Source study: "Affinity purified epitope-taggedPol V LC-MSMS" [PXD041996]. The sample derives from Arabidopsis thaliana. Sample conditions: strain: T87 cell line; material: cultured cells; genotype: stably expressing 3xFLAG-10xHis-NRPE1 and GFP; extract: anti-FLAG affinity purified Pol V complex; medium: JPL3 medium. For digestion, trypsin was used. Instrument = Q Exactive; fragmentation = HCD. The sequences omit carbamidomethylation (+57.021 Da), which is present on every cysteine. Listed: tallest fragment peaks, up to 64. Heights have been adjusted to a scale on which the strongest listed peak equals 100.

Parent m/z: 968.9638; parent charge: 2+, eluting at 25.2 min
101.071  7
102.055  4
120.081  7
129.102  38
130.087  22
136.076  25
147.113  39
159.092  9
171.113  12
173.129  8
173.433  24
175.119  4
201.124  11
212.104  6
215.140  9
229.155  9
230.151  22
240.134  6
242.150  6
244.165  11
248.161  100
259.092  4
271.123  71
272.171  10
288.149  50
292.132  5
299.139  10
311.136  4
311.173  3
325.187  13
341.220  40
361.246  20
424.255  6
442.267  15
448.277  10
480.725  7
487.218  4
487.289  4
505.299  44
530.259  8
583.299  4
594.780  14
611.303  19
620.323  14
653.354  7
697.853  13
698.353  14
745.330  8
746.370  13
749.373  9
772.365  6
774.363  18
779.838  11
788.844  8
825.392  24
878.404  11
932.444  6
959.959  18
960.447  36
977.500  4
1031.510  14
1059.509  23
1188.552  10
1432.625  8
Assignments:
m/z 248.161: y2
m/z 271.123: b2-NH3
m/z 288.149: b2
m/z 505.299: y5
m/z 147.113: y1
m/z 129.102: y1-H2O
m/z 960.447: b7
m/z 136.076: imm. Y
m/z 825.392: y14²⁺
m/z 1059.509: b8
m/z 130.087: y1-NH3
m/z 230.151: y2-H2O
m/z 361.246: y3
m/z 611.303: b5
m/z 959.959: p-H2O²⁺
m/z 774.363: b6
m/z 620.323: y6
m/z 594.780: b9²⁺
m/z 1031.510: a8
m/z 746.370: a6
m/z 878.404: y8
m/z 779.838: b13-H2O²⁺
m/z 201.124: internal SI
m/z 448.277: y4
m/z 1188.552: b9
m/z 215.140: internal IT
m/z 749.373: y7
m/z 159.092: imm. W
m/z 1432.625: b11
m/z 745.330: b12²⁺
m/z 173.129: internal SI-CO
m/z 530.259: b8²⁺
m/z 788.844: b13²⁺
m/z 772.365: internal PPEYWV
m/z 932.444: a7
m/z 487.218: internal PPEY
m/z 487.289: y5-H2O
m/z 259.092: internal EE
m/z 102.055: imm. E
Likeliest peptide: MRPPEYWVEEDGSITK
How sure: almost certain, 99%
Mods: none
Molecular formula: C86H129N21O28S
Theoretical neutral mass: 1935.9037 Da
Error: +4.8 ppm
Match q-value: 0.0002